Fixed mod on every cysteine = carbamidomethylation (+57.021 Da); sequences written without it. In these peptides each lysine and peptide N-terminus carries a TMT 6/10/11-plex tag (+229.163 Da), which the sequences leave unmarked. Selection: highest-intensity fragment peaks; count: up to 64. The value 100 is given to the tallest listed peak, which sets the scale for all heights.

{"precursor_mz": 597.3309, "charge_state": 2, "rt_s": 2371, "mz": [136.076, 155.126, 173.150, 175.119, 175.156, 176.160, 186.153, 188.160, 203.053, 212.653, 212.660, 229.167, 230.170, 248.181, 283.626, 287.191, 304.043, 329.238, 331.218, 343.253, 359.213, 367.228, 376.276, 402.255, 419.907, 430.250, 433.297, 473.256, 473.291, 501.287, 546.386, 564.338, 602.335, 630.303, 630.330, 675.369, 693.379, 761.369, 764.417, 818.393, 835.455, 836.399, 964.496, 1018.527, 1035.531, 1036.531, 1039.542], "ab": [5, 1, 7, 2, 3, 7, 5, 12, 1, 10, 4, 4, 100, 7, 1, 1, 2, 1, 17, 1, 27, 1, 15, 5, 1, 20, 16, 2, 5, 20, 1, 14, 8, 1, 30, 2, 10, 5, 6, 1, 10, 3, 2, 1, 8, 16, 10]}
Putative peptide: EAAEMGK (99%)
Elemental formula: C45[13C]8H90N10[15N]2O16S | Calculated monoisotopic mass: 1192.6528 Da | Precursor mass error: -4.6 ppm | Matched intensity: 72% | Cleavages seen: 6 of 6 | Measured neutral mass: 1192.647 Da | Residues the ladder does not order: none
What each peak is: y1 +K = 376.276, y2 +G = 433.297, y3 +M = 564.338, y4 +E = 693.379, y5 +A = 764.417, y6 +A = 835.455, b1 +E = 359.213, b2 +A = 430.250, b3 +A = 501.287, b4 +E = 630.330, b5 +M = 761.369, b6 +G = 818.393, y4-H2O = 675.369, a1 = 331.218, a2 = 402.255, a3 = 473.291, a4 = 602.335, cleaved tag = 230.170

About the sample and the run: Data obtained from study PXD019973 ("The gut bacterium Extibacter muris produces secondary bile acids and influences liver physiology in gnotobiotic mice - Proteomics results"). Organism: Mus musculus. Experimental condition: material: liver. The enzyme used for digestion was trypsin. Analysis was carried out on Q Exactive HF.